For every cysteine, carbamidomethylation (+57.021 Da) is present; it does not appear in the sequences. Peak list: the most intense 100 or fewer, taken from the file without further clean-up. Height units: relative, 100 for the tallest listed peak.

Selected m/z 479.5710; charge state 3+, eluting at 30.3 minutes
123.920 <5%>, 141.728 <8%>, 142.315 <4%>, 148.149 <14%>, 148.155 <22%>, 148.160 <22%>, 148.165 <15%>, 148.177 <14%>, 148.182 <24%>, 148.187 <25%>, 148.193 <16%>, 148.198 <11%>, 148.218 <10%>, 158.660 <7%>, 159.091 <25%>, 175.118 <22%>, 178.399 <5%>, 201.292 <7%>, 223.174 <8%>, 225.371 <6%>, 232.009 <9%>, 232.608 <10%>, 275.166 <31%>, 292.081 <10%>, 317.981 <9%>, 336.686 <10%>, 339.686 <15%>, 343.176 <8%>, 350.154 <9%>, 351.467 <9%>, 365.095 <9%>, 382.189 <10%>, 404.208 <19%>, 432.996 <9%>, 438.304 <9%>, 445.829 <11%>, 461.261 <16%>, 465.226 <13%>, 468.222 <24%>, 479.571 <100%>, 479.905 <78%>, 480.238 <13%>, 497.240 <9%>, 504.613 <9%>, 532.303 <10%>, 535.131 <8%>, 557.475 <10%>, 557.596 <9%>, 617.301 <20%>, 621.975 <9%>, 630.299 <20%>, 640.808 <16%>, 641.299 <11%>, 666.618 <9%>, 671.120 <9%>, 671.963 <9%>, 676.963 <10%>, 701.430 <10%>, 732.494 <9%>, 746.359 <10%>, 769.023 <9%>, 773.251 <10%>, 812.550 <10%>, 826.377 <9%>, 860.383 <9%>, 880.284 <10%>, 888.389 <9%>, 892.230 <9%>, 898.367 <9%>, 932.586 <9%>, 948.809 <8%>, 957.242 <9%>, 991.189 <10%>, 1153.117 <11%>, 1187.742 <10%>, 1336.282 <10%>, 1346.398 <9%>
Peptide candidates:
  WTRADEEAFRR | 98%
Modified residues: none; Formula: C62H93N21O19; Theoretical neutral mass: 1435.6957 Da; Share of listed intensity explained: 37%; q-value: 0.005
Interpreted peaks: 159.091 is immonium W, 175.118 is y1, 275.166 is y4(2+), 339.686 is y5(2+), 404.208 is y6(2+), 461.261 is y3-NH3, 479.571 is precursor(3+), 479.905 is precursor(3+) iso1, 480.238 is precursor(3+) iso2, 497.240 is y8(2+), 532.303 is y4-NH3, 617.301 is y10-NH3(2+), 630.299 is b5, 860.383 is a7, 888.389 is b7

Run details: Protease: trypsin. Instrument used: Orbitrap Fusion.